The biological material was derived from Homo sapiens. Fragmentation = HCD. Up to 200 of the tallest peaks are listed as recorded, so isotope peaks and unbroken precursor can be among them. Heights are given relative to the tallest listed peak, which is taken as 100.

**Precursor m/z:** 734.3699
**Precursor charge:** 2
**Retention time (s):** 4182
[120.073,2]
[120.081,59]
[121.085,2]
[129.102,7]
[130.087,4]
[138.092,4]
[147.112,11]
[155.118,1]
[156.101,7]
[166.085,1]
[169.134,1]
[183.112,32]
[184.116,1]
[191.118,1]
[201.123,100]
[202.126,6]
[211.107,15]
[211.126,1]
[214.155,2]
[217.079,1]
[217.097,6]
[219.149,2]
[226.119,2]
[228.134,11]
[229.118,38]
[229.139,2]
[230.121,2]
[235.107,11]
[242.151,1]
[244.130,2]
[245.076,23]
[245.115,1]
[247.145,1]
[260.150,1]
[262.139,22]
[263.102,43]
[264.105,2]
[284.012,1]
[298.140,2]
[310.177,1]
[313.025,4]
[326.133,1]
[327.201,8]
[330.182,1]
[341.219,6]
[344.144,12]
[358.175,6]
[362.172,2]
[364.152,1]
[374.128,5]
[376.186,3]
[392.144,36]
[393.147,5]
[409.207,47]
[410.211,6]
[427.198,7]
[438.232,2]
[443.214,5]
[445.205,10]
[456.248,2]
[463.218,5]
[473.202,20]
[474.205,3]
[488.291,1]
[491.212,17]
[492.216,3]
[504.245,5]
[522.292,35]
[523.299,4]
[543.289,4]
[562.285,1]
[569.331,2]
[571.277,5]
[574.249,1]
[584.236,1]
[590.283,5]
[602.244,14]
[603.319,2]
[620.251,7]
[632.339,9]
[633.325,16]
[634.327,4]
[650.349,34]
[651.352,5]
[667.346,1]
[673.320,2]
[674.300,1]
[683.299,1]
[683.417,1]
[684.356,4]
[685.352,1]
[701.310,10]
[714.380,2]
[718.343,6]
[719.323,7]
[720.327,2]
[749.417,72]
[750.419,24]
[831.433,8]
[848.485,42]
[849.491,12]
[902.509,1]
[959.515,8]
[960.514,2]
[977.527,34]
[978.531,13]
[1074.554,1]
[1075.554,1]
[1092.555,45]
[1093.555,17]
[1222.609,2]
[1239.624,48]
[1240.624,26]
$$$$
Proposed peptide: EVFDEVVQIFDK
Assignment confidence: near certain
Modified residues: none
Formula: C68H102N14O22
Calculated monoisotopic mass: 1466.7293 Da
Cleavages seen: 10 of 11
Source protein: UMP-CMP kinase (CMPK1, P30085)
Taxon: Homo sapiens
Precursor neutral mass: 1466.725 Da
Fragment assignments: Imm-F = 120.08 | Imm-F iso1 = 121.09 | y1-H2O = 129.10 | y1-NH3 = 130.09 | y1 = 147.11 | a2 = 201.12 | a2 iso1 = 202.13 | b2-H2O = 211.11 | internal-QI-CO = 214.16 | internal-DE-CO = 217.08 | internal-VF-CO = 219.15 | internal-VQ = 228.13 | b2 = 229.12 | internal-VQ iso1 = 229.14 | b2 iso1 = 230.12 | internal-FD-CO = 235.11 | internal-QI = 242.15 | y2-H2O = 244.13 | internal-DE = 245.08 | y2-NH3 = 245.12 | internal-VF = 247.15 | y2 = 262.14 | internal-FD = 263.10 | internal-FD iso1 = 264.11 | internal-DEV-H2O = 326.13 | internal-VVQ = 327.20 | internal-VQI = 341.22 | internal-DEV = 344.14 | b3-H2O = 358.18 | internal-VFD = 362.17 | b3 = 376.19 | internal-FDE = 392.14 | internal-FDE iso1 = 393.15 | y3 = 409.21 | y3 iso1 = 410.21 | internal-DEVV = 443.21 | a4 = 463.22 | b4-H2O = 473.20 | b4-H2O iso1 = 474.21 | b4 = 491.21 | b4 iso1 = 492.22 | internal-QIFD = 504.25 | y4 = 522.29 | y4 iso1 = 523.30 | b5-H2O = 602.24 | b5 = 620.25 | y5-H2O = 632.34 | y5-NH3 = 633.33 | y5-NH3 iso1 = 634.33 | y5 = 650.35 | y5 iso1 = 651.35 | b6-H2O = 701.31 | b6 = 719.32 | b6 iso1 = 720.33 | y6 = 749.42 | y6 iso1 = 750.42 | y7 = 848.49 | y7 iso1 = 849.49 | y8-H2O = 959.52 | y8-H2O iso1 = 960.51 | y8 = 977.53 | y8 iso1 = 978.53 | y9 = 1092.56 | y9 iso1 = 1093.56 | y10 = 1239.62 | y10 iso1 = 1240.62